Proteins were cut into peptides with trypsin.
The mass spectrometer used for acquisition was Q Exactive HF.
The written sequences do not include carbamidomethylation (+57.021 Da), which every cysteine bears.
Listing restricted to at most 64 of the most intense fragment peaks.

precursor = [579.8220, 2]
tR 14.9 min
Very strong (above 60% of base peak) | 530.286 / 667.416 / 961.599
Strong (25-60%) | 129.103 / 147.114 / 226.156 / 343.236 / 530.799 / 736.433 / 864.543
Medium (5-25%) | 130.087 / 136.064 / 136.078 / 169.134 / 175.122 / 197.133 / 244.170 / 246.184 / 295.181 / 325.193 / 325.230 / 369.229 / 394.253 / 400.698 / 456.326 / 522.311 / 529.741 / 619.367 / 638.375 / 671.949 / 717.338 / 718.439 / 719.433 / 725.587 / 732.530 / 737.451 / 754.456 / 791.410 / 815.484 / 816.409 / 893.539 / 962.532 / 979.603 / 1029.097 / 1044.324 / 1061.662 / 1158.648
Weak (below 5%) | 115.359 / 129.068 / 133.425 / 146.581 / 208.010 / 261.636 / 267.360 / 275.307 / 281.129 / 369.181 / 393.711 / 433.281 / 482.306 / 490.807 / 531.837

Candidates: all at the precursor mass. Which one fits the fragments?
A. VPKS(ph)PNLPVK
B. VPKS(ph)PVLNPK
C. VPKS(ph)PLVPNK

It's A: VPKS(ph)PNLPVK. b and y ions matched in the spectrum: 7 for A, 4 for B and 3 for C.

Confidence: 0.99
Fragment matches: 961.599 y9-H3PO4+; 530.286 y9++; 667.416 y6+; 129.103 y1-H2O+; 343.236 y3+; 226.156 internal-PK; 736.433 y7-H3PO4+; 147.114 y1+; 864.543 y8-H3PO4+; 169.134 a2+; 130.087 y1-NH3+; 718.439 b7-H3PO4+; 197.133 b2+; 816.409 b7+; 717.338 internal-PKS(ph)PNL; 962.532 y8+; 394.253 b4-H3PO4+; 246.184 y2+; 325.230 b3+; 456.326 y4+; 815.484 b8-H3PO4+